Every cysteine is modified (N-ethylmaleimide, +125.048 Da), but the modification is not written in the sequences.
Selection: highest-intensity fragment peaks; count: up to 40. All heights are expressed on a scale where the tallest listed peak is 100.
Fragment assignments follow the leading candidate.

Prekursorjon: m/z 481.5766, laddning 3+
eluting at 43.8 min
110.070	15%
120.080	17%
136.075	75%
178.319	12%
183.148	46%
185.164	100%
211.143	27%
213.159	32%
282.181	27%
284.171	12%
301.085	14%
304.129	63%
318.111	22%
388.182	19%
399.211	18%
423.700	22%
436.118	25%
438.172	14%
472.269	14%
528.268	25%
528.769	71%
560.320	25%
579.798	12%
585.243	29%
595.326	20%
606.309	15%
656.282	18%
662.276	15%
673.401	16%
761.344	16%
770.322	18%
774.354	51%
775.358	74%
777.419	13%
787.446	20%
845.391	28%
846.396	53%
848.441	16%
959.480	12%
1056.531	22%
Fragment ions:
| m/z | ion |
|---|---|
| 284.171 | y2 +HK |
| 560.320 | y4 +YL |
| 673.401 | y5 +L |
| 787.446 | y6 +N |
| 438.172 | b4 |
| 585.243 | b5 +F |
| 656.282 | b6 +A |
| 770.322 | b7 +N |
| 110.070 | imm H |
| 120.080 | imm F |
| 136.075 | imm Y |
First choice: NHADFANLYLHK
Match confidence: confident
Theoretical neutral mass: 1441.7102 Da
Precursor mass error: -1.6 ppm
Intensity explained: 23%
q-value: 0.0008
Cleavage: one end was not made by the enzyme

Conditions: Species in the dataset: Yarrowia lipolytica and Rhodotorula toruloides. Experimental condition: strain: IFO0880; material: cells; method: label-free data-dependent acquisition, Orbitrap Fusion Lumos. Cleavage enzyme: trypsin. Fragmentation type: HCD.